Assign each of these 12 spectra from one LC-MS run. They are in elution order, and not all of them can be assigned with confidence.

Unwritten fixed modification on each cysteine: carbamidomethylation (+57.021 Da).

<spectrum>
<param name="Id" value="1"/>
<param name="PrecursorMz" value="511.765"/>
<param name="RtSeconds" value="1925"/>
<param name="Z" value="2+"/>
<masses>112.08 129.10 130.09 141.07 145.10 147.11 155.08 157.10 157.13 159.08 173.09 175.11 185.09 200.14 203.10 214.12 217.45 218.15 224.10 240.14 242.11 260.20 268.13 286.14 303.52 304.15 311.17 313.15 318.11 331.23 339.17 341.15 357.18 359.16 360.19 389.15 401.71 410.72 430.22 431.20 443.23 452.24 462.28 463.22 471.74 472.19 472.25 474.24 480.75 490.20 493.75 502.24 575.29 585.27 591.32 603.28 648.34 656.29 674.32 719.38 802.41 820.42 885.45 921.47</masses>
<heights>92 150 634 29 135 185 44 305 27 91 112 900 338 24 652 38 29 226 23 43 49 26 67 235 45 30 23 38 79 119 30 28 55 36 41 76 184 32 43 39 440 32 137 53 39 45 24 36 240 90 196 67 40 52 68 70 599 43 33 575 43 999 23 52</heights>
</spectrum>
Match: unassigned

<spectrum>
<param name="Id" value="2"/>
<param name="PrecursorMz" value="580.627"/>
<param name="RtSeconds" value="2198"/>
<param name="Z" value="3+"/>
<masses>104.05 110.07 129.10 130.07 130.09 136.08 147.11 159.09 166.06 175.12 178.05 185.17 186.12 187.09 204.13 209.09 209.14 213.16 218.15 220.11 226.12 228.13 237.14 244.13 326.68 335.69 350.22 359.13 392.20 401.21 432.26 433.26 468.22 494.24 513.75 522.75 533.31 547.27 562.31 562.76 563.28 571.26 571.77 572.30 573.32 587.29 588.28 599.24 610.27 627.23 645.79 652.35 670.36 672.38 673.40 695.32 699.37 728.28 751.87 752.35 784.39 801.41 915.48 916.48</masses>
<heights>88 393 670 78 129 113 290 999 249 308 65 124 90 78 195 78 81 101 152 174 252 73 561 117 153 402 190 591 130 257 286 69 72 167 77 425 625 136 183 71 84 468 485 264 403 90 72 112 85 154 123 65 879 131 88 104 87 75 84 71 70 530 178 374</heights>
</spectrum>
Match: VHIVACGTAMHAGMVGK isolated at M+1 (0.99)
Explained intensity: 24%
Cleavages seen: 9 of 16
Interpreted peaks: {"y1-H2O+": 129.10, "b2+": 237.14, "immonium H": 110.07, "y1+": 147.11, "y2+": 204.13, "b3+": 350.22, "y6+": 562.31, "y16+++": 547.27, "y1-NH3+": 130.09, "y13++": 645.79, "y14++": 695.32, "y2-H2O+": 186.12, "immonium M": 104.05, "y7+": 699.37, "y12++": 610.27, "y15++": 751.87, "a2+": 209.14}

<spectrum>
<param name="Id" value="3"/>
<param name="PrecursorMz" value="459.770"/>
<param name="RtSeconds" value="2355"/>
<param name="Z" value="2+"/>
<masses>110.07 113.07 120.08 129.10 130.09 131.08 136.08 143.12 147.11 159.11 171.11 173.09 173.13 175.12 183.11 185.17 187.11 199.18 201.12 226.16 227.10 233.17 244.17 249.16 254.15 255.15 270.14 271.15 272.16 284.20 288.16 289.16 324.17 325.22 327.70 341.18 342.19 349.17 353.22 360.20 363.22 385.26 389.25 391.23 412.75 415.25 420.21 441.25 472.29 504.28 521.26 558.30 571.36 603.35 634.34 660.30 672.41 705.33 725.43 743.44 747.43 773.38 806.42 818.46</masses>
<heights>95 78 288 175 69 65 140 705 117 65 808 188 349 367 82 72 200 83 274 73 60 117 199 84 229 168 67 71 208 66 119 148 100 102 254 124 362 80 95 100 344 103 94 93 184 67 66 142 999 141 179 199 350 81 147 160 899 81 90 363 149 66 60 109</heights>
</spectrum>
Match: VALLTASDK isolated at M+1 (0.99)
Explained intensity: 22%
Cleavages seen: 7 of 8
Interpreted peaks: {"b2+": 171.11, "a2+": 143.12, "y5+": 521.26, "y1-H2O+": 129.10, "y7+": 747.43, "y6+": 634.34, "y1+": 147.11, "y8+": 818.46, "y3+": 349.17, "y1-NH3+": 130.09, "b3+": 284.20, "y4+": 420.21}

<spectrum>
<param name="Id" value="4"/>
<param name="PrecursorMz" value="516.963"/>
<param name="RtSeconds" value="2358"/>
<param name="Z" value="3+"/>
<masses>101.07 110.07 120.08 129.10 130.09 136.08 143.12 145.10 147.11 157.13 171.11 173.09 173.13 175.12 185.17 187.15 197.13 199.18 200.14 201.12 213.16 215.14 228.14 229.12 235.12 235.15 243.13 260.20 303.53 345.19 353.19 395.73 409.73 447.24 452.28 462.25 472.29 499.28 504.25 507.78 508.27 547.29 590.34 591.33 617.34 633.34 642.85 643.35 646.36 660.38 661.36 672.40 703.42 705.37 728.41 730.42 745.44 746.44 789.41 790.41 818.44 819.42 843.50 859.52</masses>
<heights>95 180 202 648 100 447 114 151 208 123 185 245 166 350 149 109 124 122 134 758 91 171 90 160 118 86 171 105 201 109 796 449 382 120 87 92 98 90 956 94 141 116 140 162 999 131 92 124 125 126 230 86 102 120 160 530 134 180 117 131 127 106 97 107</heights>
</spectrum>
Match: DIKPHNILIGTNGR isolated at M+1 (0.99)
Explained intensity: 47%
Cleavages seen: 7 of 13
Interpreted peaks: {"y6+": 617.34, "y5+": 504.25, "b6++": 353.19, "a2+": 201.12, "y7+": 730.42, "b7++": 409.73, "y1+": 175.12, "int. IG": 171.11, "immonium H": 110.07, "b2+": 229.12, "int. NI-CO": 200.14, "y12++": 660.38, "b6+": 705.37, "y4+": 447.24, "int. PH": 235.12, "int. IG-CO": 143.12, "y8+": 843.50, "int. PHNI": 462.25, "int. NI": 228.14}

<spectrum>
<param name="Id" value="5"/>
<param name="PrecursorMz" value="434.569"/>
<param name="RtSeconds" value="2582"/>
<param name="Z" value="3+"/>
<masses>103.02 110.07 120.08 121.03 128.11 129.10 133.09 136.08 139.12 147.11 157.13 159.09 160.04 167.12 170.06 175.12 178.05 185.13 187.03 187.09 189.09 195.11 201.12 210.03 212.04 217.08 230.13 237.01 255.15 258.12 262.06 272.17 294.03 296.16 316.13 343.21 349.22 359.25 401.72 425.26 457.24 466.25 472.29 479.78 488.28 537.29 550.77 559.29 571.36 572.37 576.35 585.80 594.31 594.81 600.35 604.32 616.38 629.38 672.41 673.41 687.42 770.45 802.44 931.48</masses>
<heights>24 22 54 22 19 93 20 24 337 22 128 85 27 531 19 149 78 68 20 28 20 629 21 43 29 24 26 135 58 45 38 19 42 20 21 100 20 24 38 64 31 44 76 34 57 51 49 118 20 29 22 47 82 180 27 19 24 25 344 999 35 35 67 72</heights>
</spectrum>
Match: unknown

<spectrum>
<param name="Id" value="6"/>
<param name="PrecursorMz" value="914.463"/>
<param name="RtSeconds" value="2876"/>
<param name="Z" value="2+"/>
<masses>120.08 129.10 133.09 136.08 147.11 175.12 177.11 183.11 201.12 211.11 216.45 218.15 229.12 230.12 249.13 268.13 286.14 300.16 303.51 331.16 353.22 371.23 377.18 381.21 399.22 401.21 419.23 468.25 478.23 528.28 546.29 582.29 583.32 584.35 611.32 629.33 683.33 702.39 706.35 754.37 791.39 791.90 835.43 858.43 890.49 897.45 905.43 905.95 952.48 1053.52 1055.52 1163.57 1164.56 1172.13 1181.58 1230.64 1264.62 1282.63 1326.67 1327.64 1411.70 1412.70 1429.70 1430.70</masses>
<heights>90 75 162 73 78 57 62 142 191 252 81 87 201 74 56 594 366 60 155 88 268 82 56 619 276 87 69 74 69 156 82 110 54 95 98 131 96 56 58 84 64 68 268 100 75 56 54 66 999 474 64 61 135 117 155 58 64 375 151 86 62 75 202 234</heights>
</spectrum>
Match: (ac)-SVGLFTQTPTATNSYAK (0.60); or another sequence or form (0.40)
Interpreted peaks: {"y9+": 952.48, "y3+": 381.21, "b3-H2O+": 268.13, "y10+": 1053.52, "y12+": 1282.63, "b3+": 286.14, "b4+": 399.22, "b2-H2O+": 211.11, "y13+ M+1": 1430.70, "y13+": 1429.70, "b2+": 229.12, "a2+": 201.12, "b5-H2O+": 528.28, "y11+": 1181.58, "y11-NH3+": 1164.56, "b6-H2O+": 629.33, "y5+": 582.29, "b8-H2O+": 858.43, "y6+": 683.33, "immonium F": 120.08, "int. TQT": 331.16, "y2+": 218.15, "y7+": 754.37, "a4+": 371.23, "b5+": 546.29, "y1+": 147.11, "y1-H2O+": 129.10, "y4+": 468.25, "int. TQ": 230.12, "immonium Y": 136.08, "int. GLFT": 419.23, "int. FTQT": 478.23, "y15-NH3++": 791.90, "parent-NH3++": 905.95, "y12-H2O+": 1264.62, "y15-H2O++": 791.39, "y11-H2O+": 1163.57, "int. TPT": 300.16, "y13-H2O++": 706.35, "int. FT": 249.13, "int. FTQ": 377.18}

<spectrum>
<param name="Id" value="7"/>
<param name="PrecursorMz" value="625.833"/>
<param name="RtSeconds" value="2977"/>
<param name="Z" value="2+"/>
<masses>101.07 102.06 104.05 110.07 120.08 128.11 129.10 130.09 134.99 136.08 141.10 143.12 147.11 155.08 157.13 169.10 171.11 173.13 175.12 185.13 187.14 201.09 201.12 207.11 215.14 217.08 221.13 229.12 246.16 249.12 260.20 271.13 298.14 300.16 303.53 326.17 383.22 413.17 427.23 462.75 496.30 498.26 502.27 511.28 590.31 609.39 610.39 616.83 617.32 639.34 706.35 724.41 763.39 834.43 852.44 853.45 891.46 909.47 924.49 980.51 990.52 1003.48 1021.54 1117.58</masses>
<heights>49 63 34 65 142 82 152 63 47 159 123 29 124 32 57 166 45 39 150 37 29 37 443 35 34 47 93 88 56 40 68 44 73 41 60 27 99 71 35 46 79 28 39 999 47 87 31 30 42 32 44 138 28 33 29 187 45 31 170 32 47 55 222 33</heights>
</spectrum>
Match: DLPAEDLLHAR isolated at M+1 (0.99)
Explained intensity: 60%
Cleavages seen: 8 of 10
Interpreted peaks: {"y9++": 511.28, "a2+": 201.12, "y9+": 1021.54, "y7+": 853.45, "y8+": 924.49, "int. PA": 169.10, "y1+": 175.12, "y6+": 724.41, "int. PA-CO": 141.10, "y3+": 383.22, "b2+": 229.12, "y4+": 496.30, "int. PAE": 298.14, "int. PAED": 413.17, "immonium H": 110.07, "immonium E": 102.06, "y2+": 246.16, "y8++": 462.75, "int. AE": 201.09, "y7++": 427.23, "int. PAEDLL": 639.34, "b3+": 326.17}

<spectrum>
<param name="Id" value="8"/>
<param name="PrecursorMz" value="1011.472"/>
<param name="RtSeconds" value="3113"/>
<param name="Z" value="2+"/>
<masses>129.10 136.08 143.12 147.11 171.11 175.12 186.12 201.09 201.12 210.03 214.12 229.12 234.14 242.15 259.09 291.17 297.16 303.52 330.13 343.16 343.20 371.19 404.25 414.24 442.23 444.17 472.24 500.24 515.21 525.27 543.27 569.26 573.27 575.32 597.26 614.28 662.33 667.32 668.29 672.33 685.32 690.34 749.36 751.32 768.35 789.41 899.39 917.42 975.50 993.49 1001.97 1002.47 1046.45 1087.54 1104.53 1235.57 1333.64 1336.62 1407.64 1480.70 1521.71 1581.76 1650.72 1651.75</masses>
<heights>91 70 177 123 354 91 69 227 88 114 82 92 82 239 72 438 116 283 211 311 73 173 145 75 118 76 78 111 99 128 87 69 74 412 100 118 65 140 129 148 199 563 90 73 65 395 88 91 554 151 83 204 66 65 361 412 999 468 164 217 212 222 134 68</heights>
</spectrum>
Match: AVAEENATMEWVDGNIGSK isolated at M+1 (0.99)
Explained intensity: 65%
Cleavages seen: 16 of 18
Interpreted peaks: {"y7+": 690.34, "y9+": 975.50, "y12+": 1336.62, "y3+": 291.17, "y11+": 1235.57, "y6+": 575.32, "y8+": 789.41, "y10+": 1104.53, "b2+": 171.11, "b3+": 242.15, "int. AE": 201.09, "y14+": 1521.71, "int. AEE": 330.13, "parent-NH3++": 1002.47, "b7+": 685.32, "a2+": 143.12, "b4+": 371.19, "y13+": 1407.64, "y7-H2O+": 672.33, "y4+": 404.25, "y15+": 1650.72, "b7-NH3+": 668.29, "y1+": 147.11, "b6+": 614.28, "b5+": 500.24, "b6-NH3+": 597.26, "y1-H2O+": 129.10, "b9+": 917.42, "b9-H2O+": 899.39, "parent-H2O++": 1001.97, "y2+": 234.14, "a5+": 472.24, "int. AEEN": 444.17, "int. EE": 259.09, "b10+": 1046.45, "b8-H2O+": 768.35}

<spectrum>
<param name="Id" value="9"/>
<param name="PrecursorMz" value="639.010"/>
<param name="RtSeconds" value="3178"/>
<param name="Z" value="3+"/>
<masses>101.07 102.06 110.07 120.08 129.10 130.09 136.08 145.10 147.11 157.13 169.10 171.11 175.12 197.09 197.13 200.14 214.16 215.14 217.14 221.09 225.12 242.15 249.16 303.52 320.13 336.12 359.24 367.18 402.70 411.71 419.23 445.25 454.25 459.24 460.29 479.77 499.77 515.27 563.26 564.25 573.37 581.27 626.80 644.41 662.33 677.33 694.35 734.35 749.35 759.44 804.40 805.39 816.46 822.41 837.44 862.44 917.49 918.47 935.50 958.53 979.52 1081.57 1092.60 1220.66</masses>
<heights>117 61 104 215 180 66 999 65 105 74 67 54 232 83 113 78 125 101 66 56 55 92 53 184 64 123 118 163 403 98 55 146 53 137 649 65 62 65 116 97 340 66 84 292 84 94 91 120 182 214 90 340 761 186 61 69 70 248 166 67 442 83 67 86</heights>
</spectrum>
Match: QLDSHIGAIYGDAITIAR isolated at M+1 (0.99)
Explained intensity: 76%
Cleavages seen: 12 of 17
Interpreted peaks: {"immonium Y": 136.08, "y8+": 816.46, "y4+": 460.29, "y9+": 979.52, "b8-H2O++": 402.70, "b8-NH3+": 805.39, "y5+": 573.37, "y6+": 644.41, "b9-NH3+": 918.47, "y1+": 175.12, "y7+": 759.44, "b8+": 822.41, "b9+": 935.50, "b7-H2O++": 367.18, "b9-H2O++": 459.24, "a2+": 214.16, "int. YGD": 336.12, "b7-NH3+": 734.35, "y3+": 359.24, "a1+": 101.07, "b5-H2O+": 563.26, "int. IT-H2O": 197.13, "immonium H": 110.07, "int. IT": 215.14, "b8++": 411.71, "b6-NH3+": 677.33, "b2+": 242.15, "b6+": 694.35, "b8-H2O+": 804.40, "y12+": 1220.66, "b13-H2O++": 662.33, "b12-H2O++": 626.80, "b9-H2O+": 917.49, "y10+": 1092.60, "b5+": 581.27, "int. YG": 221.09, "b2-NH3+": 225.12, "int. IG": 171.11}

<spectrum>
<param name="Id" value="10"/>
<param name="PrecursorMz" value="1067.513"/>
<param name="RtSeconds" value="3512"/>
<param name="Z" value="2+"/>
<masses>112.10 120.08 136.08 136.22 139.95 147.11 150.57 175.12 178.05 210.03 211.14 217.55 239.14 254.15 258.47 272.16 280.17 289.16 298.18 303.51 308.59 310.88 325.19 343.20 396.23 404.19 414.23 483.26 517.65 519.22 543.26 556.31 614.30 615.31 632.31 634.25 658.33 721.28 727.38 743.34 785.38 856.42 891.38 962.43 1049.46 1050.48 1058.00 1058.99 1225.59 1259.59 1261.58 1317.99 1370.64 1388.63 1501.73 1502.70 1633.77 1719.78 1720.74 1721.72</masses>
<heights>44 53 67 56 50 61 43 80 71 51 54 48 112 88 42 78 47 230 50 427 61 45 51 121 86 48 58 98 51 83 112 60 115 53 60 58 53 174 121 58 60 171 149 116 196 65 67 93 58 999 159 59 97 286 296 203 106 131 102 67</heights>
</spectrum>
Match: GTLAASMLEPISAGISDDDNR isolated at M+1 (0.99)
Explained intensity: 60%
Cleavages seen: 15 of 20
Interpreted peaks: {"y12+": 1259.59, "y14+": 1501.73, "y13+": 1388.63, "y2+": 289.16, "y10+": 1049.46, "y6+": 721.28, "b9-H2O+": 856.42, "y8+": 891.38, "y16+": 1719.78, "b8-H2O+": 727.38, "b4+": 343.20, "y9+": 962.43, "b7-H2O+": 614.30, "b6-H2O+": 483.26, "b3-H2O+": 254.15, "b5-H2O+": 396.23, "y4+": 519.22, "y1+": 175.12, "b3+": 272.16, "parent-H2O++": 1058.00, "b7+": 632.31, "y5+": 634.25, "b5+": 414.23, "int. PI": 211.14, "b4-H2O+": 325.19, "int. PIS": 298.18, "y3+": 404.19}

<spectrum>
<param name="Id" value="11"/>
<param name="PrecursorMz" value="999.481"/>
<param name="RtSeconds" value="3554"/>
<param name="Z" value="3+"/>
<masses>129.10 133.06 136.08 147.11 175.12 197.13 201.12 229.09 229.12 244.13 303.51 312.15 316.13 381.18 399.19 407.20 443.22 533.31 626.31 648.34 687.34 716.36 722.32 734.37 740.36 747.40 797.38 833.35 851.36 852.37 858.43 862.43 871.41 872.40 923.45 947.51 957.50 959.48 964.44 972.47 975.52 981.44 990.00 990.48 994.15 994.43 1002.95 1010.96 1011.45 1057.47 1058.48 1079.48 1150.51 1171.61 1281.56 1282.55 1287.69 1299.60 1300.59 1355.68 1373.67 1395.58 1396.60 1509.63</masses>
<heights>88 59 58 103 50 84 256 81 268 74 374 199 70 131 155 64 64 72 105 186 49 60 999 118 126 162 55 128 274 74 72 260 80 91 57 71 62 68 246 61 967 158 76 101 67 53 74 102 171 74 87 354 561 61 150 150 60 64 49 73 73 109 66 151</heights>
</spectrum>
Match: DIVDKYQIPIDSINTMADLEPW(diox)MEK (0.85); or another sequence or form (0.15)
Explained intensity: 61%
Cleavages seen: 13 of 24
Interpreted peaks: {"y5+": 722.32, "b8+": 975.52, "y9+": 1150.51, "y8+": 1079.48, "y6+": 851.36, "b2+": 229.12, "b7+": 862.43, "a2+": 201.12, "y7+": 964.44, "y17++": 1011.45, "y10+ M+1": 1282.55, "y10+": 1281.56, "y6-H2O+": 833.35, "b6+": 734.37, "y1+": 147.11, "y1-H2O+": 129.10, "int. DK": 244.13, "y17-NH3++": 1002.95, "int. KYQI": 533.31, "int. PW(diox)": 316.13, "b17++": 959.48, "y3+": 407.20, "b4+": 443.22, "b8-H2O+": 957.50, "b6-H2O+": 716.36, "immonium Y": 136.08, "y23+++": 923.45}

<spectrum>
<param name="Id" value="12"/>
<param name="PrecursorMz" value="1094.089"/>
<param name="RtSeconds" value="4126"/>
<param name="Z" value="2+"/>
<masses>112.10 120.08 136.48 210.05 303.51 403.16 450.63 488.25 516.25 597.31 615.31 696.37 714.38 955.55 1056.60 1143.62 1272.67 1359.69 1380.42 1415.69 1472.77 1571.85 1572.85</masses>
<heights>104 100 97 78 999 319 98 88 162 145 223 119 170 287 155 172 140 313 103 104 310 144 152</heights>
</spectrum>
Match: TWDIVVLSESTPNIEELLK isolated at M+1 (0.99)
Explained intensity: 63%
Cleavages seen: 9 of 18
Interpreted peaks: {"b3+": 403.16, "y12+": 1359.69, "y13+": 1472.77, "y8+": 955.55, "b5+": 615.31, "y10+": 1143.62, "b6+": 714.38, "b4+": 516.25, "y9+": 1056.60, "y14+ M+1": 1572.85, "b5-H2O+": 597.31, "y14+": 1571.85, "y11+": 1272.67, "b6-H2O+": 696.37, "a4+": 488.25}

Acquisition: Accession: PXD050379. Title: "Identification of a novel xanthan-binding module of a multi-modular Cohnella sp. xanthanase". Sample organism: Cohnella sp. A xanthan-degrading Cohnella sp. isolate from spoiled food thickener was grown on LB, glucose mineral medium or xanthan mineral medium. Culture supernatant secretomes (three biological replicates per medium) were compared by label-free proteomics to find xanthan-induced enzymes, leading to the xanthanase CspXan9 and its novel CBM66 xanthan-binding module. Culture supernatants in LDS buffer, short NuPAGE run, in-gel trypsin digestion; nanoLC C18 110 min gradient on Q Exactive HF-X, positive DDA HCD; MaxQuant LFQ. Experimental condition: strain: 56 VKM B-36720; genome: JAZDQE000000000; material: culture supernatant (secretome); extract: in-gel tryptic digest. Proteins were subjected to digestion with trypsin. Dissociation method: HCD.